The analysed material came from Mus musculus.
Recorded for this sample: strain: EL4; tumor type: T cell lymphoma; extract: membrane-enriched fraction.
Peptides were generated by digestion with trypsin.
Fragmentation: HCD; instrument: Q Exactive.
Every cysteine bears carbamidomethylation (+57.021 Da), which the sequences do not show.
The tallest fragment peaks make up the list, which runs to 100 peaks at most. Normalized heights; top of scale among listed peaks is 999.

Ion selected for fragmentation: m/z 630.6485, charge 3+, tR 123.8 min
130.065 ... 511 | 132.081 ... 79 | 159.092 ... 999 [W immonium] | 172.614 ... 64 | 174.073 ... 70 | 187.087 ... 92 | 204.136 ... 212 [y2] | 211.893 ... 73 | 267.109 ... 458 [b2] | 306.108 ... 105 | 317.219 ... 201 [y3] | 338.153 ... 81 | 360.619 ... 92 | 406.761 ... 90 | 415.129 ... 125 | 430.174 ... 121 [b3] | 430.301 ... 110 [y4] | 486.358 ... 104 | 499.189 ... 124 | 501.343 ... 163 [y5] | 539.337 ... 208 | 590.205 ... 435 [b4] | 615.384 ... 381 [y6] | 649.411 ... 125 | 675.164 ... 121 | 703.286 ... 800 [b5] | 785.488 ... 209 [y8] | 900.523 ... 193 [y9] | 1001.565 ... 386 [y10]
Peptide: HEYCIWTDGLNALLGK - 99%
Molecular formula: C85H128N22O25S
Error: +5.0 ppm
Explained intensity: 69%
From protein: Engulfment and cell motility protein 1 (Elmo1, Q8BPU7)
Protein positions: 660-675
Observed mass: 1888.924 Da
Stretches of unproven order: H1-E2, G9-L10, G15-K16